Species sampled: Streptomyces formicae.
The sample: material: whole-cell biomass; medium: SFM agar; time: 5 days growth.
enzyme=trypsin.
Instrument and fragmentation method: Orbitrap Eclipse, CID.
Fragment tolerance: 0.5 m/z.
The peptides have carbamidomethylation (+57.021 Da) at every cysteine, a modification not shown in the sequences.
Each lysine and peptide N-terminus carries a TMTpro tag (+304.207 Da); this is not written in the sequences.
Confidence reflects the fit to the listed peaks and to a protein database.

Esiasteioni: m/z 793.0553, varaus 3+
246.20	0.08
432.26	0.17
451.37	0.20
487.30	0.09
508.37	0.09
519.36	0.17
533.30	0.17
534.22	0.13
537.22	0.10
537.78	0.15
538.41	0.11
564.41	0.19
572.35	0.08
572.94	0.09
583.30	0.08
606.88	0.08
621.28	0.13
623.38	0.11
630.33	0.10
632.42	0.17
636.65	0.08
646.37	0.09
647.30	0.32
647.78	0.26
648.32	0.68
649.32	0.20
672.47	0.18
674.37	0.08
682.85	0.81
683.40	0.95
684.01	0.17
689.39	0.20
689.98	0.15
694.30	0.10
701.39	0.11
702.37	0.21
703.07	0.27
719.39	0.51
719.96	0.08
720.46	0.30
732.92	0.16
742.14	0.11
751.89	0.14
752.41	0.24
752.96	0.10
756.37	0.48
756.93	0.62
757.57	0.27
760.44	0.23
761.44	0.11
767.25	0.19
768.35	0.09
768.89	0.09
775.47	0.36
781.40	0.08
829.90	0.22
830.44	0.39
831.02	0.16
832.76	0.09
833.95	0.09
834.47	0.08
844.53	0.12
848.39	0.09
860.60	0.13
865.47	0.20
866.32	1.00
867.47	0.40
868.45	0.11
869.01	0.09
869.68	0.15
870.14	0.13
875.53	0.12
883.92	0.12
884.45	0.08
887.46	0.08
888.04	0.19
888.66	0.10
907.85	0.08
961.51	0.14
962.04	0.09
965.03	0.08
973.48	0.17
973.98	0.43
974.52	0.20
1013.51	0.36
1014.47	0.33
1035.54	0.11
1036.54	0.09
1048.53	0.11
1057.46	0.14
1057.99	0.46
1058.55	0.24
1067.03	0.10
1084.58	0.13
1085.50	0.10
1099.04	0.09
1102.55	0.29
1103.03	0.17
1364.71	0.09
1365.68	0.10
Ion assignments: y2 = 246.20 | y3 = 432.26 | b2 = 519.36 | y4 = 533.30 | y5-H2O = 630.33 | b3 = 632.42 | b8++ = 647.30 | y5 = 648.32 | y5 13C = 649.32 | b9++ = 682.85 | y6-H2O = 701.39 | y6-NH3 = 702.37 | y6 = 719.39 | y12++ = 751.89 | b10++ = 756.37 | b4 = 760.44 | b4 13C = 761.44 | b11++ = 829.90 | y7-H2O = 848.39 | b12++ = 865.47 | y7 = 866.32 | y7 13C = 867.47 | b5 = 875.53 | b14++ = 973.48 | y8 = 1013.51 | b6 = 1035.54 | b6 13C = 1036.54 | y9 = 1084.58 | y9 13C = 1085.50 | b9 = 1364.71
Peptide call: TLLQDCEEAFFADTWAR, confident
Chemical formula: C100[13C]7H158N24[15N]2O33S
Precursor error: +2.5 ppm
Intensity explained: 39%
Bond coverage: 13 of 16
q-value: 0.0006
From protein: HTH arsR-type domain-containing protein (KY5_4473c, A0A291QCR5)
Protein positions: 168-184